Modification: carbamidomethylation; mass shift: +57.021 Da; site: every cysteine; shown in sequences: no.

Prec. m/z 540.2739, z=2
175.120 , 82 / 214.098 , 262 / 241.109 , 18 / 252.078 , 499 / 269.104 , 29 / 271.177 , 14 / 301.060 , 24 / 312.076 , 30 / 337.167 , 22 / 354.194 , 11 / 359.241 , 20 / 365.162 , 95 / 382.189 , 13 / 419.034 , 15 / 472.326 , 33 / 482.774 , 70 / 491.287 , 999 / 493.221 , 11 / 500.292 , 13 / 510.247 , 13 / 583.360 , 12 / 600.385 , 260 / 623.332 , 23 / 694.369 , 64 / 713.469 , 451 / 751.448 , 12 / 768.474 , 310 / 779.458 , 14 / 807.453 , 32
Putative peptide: HLGVFS[+79.9663]ALR
P(correct): 0.99
Modified residues: phosphorylation on S6; Chemical formula: C46H75N14O14P; Monoisotopic mass: 1078.5325 Da; Matched intensity: 36%; Order not shown by the fragments: H1-V4, F5-S6, A7-L8
Peak identities:
175.120: y1
359.241: y3
337.167: y5++
271.177: y2-NH3
623.332: b6-H3PO4
694.369: b7-H3PO4
807.453: b8-H3PO4
491.287: prec-H3PO4++

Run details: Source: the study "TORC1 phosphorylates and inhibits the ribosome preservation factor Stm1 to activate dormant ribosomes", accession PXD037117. The study's record names Saccharomyces cerevisiae and Homo sapiens. Run on Orbitrap Fusion Lumos.